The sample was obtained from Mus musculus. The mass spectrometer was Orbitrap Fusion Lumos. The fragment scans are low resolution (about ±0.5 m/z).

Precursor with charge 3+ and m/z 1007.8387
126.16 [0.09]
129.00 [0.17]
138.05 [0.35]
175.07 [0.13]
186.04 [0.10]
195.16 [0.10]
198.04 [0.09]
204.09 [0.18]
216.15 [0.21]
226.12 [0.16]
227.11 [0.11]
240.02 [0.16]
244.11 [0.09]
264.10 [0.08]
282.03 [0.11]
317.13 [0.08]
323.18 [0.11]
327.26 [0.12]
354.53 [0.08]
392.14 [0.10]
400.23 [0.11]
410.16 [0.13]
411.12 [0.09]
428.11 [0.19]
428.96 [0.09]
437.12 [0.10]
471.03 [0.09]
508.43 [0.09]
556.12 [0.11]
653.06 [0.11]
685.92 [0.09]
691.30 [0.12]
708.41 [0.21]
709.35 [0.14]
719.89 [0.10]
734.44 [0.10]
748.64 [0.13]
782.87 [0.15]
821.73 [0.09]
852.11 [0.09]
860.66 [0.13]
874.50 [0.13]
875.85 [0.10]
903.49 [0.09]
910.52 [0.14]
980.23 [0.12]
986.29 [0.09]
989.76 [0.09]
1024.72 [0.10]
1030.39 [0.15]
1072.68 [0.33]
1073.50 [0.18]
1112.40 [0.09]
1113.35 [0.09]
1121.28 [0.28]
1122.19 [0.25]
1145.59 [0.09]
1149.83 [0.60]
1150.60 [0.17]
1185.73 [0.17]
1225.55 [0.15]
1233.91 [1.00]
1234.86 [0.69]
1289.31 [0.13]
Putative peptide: no confident match